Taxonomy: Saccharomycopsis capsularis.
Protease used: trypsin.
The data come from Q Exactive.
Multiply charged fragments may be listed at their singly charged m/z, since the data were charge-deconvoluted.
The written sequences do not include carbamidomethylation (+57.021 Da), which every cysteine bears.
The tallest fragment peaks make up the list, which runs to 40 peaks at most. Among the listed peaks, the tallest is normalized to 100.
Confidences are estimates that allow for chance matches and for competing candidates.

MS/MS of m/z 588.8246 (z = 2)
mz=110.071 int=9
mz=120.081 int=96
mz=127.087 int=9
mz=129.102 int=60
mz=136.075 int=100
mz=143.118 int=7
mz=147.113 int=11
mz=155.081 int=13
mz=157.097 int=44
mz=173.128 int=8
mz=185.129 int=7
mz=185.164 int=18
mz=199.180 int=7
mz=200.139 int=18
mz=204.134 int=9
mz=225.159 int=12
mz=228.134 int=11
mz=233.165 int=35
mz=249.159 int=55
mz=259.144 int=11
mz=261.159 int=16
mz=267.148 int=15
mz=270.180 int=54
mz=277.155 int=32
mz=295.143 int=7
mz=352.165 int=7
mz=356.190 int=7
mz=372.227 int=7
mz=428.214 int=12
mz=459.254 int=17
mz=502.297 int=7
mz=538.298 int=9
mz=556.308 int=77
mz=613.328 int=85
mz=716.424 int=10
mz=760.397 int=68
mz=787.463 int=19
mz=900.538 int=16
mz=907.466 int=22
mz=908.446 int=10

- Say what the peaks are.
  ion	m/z
y1	147.113
y2	204.134
y5	459.254
y6	556.308
y7	613.328
y8	760.397
y9	907.466
b2	157.097
b3	270.180
y6-18	538.298
a2	129.102
int GP-28	127.087
int GP	155.081
int LF-28	233.165
int LF	261.159
int FF-28	267.148
int FF	295.143
int FFG	352.165
Imm-F	120.081

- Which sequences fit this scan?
  1. GVLFFGPPGTGK (near certain, 99%)

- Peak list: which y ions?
  y1, y2, y5, y6, y7, y8 and y9.

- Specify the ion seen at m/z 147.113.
  The peak at m/z 147.113 comes from y1, that is, the last residue (K), charge 1+.